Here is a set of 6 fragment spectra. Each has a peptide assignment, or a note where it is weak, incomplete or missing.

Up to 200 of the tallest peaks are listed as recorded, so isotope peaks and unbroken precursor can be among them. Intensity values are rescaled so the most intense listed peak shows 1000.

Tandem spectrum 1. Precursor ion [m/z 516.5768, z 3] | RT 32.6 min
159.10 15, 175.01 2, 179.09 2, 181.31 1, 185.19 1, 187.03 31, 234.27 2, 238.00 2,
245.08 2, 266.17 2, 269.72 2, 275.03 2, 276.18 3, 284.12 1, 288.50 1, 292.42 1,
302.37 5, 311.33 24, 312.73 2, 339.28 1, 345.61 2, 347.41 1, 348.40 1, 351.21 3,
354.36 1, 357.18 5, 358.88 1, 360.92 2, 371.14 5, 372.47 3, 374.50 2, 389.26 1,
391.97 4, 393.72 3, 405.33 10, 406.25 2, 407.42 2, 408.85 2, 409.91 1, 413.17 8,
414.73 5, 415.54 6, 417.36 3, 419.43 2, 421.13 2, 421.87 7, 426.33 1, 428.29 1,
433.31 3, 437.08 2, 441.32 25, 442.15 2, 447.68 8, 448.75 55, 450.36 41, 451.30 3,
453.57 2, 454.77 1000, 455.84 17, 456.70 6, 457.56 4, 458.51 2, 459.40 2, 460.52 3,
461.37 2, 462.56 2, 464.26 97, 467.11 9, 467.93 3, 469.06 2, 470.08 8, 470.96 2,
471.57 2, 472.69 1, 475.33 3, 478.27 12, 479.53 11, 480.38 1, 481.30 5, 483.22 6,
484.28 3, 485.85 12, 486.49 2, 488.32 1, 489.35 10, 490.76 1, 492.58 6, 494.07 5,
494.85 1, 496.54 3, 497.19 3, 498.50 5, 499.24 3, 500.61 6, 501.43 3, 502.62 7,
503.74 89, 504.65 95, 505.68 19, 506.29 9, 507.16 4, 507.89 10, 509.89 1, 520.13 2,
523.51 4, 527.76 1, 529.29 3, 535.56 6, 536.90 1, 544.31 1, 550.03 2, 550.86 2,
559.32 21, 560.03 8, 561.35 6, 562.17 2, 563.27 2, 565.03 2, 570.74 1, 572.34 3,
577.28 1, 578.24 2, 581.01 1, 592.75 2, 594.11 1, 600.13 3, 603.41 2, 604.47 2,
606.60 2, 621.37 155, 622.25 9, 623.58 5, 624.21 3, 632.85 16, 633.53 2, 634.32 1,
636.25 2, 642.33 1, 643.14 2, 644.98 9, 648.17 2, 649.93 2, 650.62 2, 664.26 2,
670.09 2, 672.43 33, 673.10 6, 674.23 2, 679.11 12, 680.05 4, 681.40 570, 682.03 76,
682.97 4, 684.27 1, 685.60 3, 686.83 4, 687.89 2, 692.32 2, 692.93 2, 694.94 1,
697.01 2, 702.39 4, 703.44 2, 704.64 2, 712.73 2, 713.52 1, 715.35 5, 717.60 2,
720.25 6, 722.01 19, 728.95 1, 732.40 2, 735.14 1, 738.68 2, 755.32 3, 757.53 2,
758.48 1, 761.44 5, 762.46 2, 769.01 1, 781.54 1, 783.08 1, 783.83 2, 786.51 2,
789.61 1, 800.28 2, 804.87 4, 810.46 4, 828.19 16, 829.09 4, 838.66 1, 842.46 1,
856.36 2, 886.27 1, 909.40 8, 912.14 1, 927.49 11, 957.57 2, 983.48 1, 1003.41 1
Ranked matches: {"DAPM(ox)FHIVTN(deam)GNSK": 0.70, "DAPM(ox)FHIVTNGN(deam)SK": 0.10, "anything else": 0.20}
The site of the modification is ambiguous.
Fragment matches, assuming the first: {"454.77": "y12^3+", "681.40": "y12^2+", "621.37": "y6", "464.26": "b8^2+", "672.43": "y12-H2O^2+", "187.03": "b2", "311.33": "y6^2+", "559.32": "y10^2+", "622.25": "y6 isotope"}

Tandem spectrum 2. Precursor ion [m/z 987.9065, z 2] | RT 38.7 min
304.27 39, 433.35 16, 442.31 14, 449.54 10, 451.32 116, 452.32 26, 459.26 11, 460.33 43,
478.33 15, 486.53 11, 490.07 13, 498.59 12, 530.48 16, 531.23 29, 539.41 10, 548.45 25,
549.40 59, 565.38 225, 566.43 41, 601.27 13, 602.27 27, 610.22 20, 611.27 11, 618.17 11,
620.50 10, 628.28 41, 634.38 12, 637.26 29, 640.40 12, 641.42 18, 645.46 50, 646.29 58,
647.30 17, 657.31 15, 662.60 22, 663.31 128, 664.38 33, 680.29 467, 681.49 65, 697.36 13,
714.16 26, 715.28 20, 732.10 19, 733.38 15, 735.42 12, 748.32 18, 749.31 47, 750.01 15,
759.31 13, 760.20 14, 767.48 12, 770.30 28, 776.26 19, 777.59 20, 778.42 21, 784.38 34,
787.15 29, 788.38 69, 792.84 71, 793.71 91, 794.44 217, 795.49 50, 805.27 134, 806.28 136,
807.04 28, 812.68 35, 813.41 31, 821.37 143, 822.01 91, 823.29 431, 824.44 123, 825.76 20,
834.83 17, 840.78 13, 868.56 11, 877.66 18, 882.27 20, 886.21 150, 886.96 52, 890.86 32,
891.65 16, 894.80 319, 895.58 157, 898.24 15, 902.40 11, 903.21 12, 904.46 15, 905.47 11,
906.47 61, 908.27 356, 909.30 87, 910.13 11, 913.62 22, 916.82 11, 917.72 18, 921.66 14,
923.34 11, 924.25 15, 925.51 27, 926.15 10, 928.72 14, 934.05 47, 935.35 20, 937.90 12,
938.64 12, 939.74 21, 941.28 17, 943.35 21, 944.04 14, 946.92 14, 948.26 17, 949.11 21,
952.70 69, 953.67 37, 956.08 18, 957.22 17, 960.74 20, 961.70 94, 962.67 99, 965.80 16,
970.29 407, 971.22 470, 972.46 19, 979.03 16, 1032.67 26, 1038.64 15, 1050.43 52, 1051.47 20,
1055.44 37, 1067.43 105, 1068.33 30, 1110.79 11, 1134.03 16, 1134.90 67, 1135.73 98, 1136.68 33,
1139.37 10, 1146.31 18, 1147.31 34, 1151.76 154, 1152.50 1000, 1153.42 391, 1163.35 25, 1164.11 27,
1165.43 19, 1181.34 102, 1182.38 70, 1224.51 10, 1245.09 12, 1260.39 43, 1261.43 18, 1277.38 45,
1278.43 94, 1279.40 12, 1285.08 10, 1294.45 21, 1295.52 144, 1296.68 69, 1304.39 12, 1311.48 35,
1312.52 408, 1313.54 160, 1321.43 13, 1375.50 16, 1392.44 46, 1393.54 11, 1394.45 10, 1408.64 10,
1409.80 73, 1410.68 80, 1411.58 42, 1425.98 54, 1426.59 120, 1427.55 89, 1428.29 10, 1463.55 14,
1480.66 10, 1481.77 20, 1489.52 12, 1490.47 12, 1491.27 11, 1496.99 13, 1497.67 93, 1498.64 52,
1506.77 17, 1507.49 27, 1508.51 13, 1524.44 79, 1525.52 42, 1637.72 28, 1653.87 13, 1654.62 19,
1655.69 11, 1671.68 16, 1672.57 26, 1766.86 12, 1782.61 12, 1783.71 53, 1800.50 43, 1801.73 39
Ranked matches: {"ADFGSANC(cam)PFNNN(deam)NFER": 0.75, "ADFGSANC(cam)PFNNNN(deam)FER": 0.20, "ADFGSANC(cam)PFNN(deam)NNFER": 0.05}
The site of the modification is ambiguous.
Fragment matches, assuming the first: {"1152.50": "y9", "680.29": "y5", "823.29": "b8", "1312.52": "y10", "1153.42": "y9 isotope", "908.27": "y7", "894.80": "y15^2+", "565.38": "y4", "794.44": "y6", "1313.54": "y10 isotope", "1295.52": "b12", "821.37": "y14^2+", "806.28": "b8-NH3", "805.27": "b8-H2O", "663.31": "b7", "824.44": "b8 isotope", "1426.59": "y11", "451.32": "y3", "1067.43": "b10", "1181.34": "b11", "1278.43": "b12-NH3", "1497.67": "y12", "1427.55": "y11 isotope", "909.30": "y7 isotope", "1410.68": "b13", "1524.44": "b14", "792.84": "y13^2+", "1182.38": "b11 isotope", "1296.68": "b12 isotope", "646.29": "b7-NH3", "1783.71": "b16-NH3", "1050.43": "b10-NH3", "1498.64": "y12 isotope", "795.49": "y6 isotope", "749.31": "y12^2+", "1392.44": "b13-H2O", "460.33": "b5-H2O", "1525.52": "b14 isotope", "1411.58": "b13 isotope", "566.43": "y4 isotope", "304.27": "y2", "1055.44": "y8", "664.38": "b7 isotope", "1068.33": "b10 isotope", "531.23": "b6-H2O", "1507.49": "b14-NH3", "452.32": "y3 isotope", "1294.45": "y10-H2O", "1051.47": "b10-NH3 isotope", "647.30": "b7-NH3 isotope", "1508.51": "b14-NH3 isotope", "1279.40": "b12-NH3 isotope"}

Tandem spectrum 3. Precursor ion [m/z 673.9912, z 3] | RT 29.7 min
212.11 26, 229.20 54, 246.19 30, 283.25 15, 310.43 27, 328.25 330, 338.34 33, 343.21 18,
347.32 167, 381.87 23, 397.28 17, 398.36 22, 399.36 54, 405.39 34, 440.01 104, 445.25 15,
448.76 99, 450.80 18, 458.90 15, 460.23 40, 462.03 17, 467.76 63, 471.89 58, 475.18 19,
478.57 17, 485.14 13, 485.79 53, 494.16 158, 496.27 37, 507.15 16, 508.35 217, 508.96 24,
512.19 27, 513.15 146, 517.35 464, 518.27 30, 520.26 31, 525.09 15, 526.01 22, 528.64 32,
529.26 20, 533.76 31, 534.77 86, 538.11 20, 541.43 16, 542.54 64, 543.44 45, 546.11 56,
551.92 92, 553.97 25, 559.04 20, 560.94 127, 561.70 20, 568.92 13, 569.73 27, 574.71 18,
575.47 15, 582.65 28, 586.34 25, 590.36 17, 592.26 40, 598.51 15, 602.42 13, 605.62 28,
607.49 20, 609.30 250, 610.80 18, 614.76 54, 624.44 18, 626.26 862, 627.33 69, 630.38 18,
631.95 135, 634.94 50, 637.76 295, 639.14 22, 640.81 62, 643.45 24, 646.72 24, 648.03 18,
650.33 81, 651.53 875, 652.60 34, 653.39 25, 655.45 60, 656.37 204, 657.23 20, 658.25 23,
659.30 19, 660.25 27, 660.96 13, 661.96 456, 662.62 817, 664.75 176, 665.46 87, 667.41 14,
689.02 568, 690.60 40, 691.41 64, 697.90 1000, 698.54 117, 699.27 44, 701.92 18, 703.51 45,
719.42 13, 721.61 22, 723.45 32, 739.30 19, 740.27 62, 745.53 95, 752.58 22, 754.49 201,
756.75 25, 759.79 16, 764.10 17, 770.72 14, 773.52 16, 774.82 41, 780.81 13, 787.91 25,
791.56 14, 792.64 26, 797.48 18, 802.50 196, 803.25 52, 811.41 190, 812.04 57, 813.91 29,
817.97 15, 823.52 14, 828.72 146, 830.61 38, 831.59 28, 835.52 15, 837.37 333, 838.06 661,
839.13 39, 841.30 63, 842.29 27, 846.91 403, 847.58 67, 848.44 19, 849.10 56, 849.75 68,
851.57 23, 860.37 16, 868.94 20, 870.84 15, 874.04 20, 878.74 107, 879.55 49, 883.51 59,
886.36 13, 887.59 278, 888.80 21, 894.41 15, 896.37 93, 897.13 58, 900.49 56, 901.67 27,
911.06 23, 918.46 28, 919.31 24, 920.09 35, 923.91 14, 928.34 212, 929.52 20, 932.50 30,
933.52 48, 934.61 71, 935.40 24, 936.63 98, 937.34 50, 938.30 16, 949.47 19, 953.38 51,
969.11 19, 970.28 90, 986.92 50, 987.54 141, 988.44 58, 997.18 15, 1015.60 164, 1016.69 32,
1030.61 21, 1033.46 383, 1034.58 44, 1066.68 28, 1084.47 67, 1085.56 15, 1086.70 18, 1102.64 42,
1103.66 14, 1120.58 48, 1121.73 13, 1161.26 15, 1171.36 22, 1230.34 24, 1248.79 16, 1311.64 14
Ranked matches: {"NNVANINC(cam)SPSGTC(pam)GITVK": 0.70, "anything else": 0.30}
Fragment matches: {"697.90": "y13^2+", "626.26": "b6", "689.02": "y13-H2O^2+", "517.35": "y5", "846.91": "y16^2+", "1033.46": "y10", "837.37": "b16^2+", "328.25": "b3", "609.30": "b6-NH3", "508.35": "y10-H2O^2+", "928.34": "b18-H2O^2+", "656.37": "b13-H2O^2+", "754.49": "y14^2+", "802.50": "y15-H2O^2+", "811.41": "y15^2+", "347.32": "y3", "494.16": "b9^2+", "513.15": "b5", "987.54": "b9", "631.95": "y12-H2O^2+", "560.94": "y11^2+", "936.63": "y9", "745.53": "y14-H2O^2+", "896.37": "y17^2+", "551.92": "y11-H2O^2+", "665.46": "b13^2+", "627.33": "b6 isotope", "1084.47": "b10", "691.41": "y6", "988.44": "b9 isotope", "900.49": "b8", "1120.58": "y11", "1034.58": "y10 isotope", "518.27": "y5 isotope", "246.19": "y2", "901.67": "b8 isotope", "1085.56": "b10 isotope", "1121.73": "y11 isotope"}

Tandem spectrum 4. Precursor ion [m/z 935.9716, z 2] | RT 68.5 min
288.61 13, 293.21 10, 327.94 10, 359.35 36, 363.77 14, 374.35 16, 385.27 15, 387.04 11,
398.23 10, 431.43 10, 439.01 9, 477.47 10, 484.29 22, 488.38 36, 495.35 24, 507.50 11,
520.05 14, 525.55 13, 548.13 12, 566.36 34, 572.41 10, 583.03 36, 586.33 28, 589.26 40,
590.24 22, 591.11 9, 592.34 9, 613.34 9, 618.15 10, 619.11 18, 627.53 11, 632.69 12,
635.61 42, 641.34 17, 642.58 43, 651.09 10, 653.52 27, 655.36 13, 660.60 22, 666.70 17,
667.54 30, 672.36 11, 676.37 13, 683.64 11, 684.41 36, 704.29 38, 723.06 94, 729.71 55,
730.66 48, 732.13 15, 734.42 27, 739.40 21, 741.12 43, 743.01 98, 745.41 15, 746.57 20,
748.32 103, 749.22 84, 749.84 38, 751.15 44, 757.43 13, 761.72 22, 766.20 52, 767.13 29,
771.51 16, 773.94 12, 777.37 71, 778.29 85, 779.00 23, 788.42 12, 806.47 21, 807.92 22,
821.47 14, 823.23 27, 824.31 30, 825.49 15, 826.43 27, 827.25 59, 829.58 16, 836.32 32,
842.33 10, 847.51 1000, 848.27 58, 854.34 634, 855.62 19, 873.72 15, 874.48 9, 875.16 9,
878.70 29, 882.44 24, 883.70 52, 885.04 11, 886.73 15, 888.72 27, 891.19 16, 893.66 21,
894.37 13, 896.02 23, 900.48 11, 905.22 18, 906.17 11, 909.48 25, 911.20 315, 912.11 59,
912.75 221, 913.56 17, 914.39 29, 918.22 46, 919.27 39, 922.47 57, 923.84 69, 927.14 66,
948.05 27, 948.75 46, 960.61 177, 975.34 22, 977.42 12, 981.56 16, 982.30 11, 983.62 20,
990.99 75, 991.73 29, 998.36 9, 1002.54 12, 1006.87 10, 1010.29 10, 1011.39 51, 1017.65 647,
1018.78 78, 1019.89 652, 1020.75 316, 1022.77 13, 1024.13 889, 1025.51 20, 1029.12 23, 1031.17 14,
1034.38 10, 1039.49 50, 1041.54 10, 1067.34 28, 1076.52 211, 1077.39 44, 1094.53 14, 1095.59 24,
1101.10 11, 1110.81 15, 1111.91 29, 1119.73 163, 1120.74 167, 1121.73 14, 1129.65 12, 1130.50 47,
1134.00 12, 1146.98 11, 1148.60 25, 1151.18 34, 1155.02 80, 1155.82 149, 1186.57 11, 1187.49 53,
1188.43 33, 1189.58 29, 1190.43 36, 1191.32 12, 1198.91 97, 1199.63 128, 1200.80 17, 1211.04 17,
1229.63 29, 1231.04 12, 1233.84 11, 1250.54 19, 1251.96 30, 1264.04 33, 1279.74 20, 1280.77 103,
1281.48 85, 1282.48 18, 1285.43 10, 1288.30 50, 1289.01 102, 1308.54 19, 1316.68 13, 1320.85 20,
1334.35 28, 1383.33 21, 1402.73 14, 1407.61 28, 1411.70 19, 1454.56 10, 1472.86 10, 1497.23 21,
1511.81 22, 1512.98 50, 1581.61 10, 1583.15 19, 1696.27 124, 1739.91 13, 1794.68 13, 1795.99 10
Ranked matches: {"(fo)-GWDPVTGLGLPDFEALR": 0.90}
Theoretical neutral mass: 1869.9261 Da
Precursor mass error: +1.4 ppm
Cleavages seen: 9 of 16
Residues the ladder does not order: G1-D3, G7-L8, P11-D12, E14-R17
Fragment matches: {"847.51": "y7", "1017.65": "y9", "854.34": "b8", "911.20": "b9", "960.61": "y8", "1289.01": "y12", "743.01": "y14^2+", "1018.78": "y9 isotope", "912.11": "b9 isotope", "635.61": "y5", "488.38": "y4", "684.41": "b6", "484.29": "b4"}

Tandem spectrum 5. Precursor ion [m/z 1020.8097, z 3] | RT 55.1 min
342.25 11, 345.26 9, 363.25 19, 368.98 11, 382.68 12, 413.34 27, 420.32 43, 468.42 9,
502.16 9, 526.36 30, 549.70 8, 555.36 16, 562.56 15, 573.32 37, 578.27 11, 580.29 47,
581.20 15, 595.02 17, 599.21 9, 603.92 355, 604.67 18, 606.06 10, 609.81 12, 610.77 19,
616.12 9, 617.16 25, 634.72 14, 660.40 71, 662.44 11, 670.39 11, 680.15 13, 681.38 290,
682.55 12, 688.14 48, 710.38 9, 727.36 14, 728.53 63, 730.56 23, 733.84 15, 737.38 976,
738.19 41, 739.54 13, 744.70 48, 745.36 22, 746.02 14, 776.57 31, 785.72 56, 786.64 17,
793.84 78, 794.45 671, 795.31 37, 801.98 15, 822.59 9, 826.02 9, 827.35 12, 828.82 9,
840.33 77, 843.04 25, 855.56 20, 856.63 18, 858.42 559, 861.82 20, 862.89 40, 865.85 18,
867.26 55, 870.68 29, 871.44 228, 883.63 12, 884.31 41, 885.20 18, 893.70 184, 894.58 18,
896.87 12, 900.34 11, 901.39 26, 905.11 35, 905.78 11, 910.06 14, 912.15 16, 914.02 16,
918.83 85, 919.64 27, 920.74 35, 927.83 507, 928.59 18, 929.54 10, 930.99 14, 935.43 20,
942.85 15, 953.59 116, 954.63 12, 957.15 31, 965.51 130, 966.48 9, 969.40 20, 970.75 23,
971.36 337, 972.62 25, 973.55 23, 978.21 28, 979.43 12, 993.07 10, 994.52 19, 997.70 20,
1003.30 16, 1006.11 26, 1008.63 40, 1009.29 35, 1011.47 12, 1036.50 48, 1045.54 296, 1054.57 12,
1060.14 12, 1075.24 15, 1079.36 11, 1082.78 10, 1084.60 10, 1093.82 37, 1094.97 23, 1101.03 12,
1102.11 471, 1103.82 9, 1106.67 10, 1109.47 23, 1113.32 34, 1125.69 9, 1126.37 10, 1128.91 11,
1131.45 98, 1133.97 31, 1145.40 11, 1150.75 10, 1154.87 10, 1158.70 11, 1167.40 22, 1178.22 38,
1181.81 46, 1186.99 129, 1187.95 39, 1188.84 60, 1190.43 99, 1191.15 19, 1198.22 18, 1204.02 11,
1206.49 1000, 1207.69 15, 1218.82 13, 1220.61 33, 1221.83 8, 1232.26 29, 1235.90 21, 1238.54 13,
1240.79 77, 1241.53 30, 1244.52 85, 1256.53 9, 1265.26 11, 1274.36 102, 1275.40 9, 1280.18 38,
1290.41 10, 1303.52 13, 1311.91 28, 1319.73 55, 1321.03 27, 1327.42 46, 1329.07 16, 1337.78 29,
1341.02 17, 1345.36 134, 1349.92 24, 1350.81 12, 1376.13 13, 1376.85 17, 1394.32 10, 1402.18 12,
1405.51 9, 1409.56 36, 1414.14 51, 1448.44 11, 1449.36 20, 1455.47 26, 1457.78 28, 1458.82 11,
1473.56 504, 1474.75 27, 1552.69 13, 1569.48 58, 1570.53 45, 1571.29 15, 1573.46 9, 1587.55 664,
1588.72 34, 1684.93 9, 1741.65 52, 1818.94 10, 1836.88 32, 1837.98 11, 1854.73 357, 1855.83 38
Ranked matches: not identified

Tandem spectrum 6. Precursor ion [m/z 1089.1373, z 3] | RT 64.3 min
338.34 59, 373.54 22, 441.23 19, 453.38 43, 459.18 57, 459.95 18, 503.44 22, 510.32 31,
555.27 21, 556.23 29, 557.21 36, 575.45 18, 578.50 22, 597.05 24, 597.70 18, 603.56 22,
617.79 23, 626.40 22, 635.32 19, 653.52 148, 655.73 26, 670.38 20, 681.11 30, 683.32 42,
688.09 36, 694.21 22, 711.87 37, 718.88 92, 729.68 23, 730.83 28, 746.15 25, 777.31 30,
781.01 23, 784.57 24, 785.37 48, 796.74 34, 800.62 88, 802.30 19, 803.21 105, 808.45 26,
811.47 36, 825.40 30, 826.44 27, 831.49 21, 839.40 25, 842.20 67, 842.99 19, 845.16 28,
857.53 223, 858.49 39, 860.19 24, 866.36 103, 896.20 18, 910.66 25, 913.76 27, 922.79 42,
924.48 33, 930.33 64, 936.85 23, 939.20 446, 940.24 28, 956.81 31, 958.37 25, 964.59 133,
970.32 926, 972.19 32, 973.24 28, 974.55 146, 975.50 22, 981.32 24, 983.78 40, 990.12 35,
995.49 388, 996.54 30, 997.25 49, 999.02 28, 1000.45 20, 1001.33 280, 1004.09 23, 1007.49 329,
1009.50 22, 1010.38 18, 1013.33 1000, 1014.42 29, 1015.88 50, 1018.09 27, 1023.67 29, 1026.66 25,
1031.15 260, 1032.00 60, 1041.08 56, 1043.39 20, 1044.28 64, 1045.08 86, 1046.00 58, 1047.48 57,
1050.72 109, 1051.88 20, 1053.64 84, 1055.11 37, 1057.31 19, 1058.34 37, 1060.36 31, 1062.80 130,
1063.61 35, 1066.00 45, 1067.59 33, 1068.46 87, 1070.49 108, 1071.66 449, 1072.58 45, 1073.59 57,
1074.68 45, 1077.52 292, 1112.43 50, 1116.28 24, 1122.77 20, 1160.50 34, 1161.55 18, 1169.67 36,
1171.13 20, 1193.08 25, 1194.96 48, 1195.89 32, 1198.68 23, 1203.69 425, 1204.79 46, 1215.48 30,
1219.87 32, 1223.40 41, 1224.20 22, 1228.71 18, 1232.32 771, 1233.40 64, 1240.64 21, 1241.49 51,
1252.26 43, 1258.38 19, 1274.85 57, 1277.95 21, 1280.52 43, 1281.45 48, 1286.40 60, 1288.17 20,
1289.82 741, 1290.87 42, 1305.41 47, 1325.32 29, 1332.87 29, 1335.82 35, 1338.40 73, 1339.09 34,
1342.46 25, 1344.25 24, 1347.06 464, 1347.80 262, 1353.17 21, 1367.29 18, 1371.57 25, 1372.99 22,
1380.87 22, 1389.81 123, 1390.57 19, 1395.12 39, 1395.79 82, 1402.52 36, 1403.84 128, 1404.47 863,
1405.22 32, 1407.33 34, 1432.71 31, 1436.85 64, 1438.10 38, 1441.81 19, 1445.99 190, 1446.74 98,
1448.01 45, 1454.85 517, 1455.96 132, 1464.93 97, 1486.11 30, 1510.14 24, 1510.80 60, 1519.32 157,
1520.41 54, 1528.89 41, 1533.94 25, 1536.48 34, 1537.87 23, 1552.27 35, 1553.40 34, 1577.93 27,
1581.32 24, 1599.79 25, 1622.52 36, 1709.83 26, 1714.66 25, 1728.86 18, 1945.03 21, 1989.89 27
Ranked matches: {"DIETNN(deam)N(deam)GPFTALYNYMNSGHVQTEDYR": 0.65, "DIETN(deam)NN(deam)GPFTALYNYMNSGHVQTEDYR": 0.30}
The site of the modification is ambiguous.
Fragment matches, assuming the first: {"1013.33": "y26^3+", "970.32": "y25^3+", "1404.47": "y24^2+", "1232.32": "y21^2+", "1289.82": "y22^2+", "1454.85": "y25^2+", "1347.06": "y23^2+", "939.20": "y15^2+", "1203.69": "y20^2+", "995.49": "y16^2+", "1031.15": "y17^2+", "857.53": "y14^2+", "1445.99": "y25-H2O^2+ or y25-NH3^2+", "1519.32": "y26^2+", "653.52": "y11^2+", "1389.81": "b13", "803.21": "b7", "1464.93": "b26^2+", "718.88": "y12^2+", "800.62": "y13^2+", "1047.48": "y8", "459.18": "b4", "683.32": "y5", "811.47": "y6", "1989.89": "y16", "1599.79": "y13"}

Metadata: The specimen is from Verticillium longisporum. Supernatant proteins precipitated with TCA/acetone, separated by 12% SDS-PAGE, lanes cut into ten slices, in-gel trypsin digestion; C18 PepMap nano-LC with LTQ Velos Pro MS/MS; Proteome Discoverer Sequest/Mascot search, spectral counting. The sample: strain: Vl43; material: culture supernatant (exoproteome); medium: simulated xylem medium; time: 4 days in test medium after 4 days pre-culture. Digestion protease: trypsin. Fragmentation: CID; instrument: LTQ Orbitrap Velos. Fragment masses are of low resolution, good to about 0.5 m/z.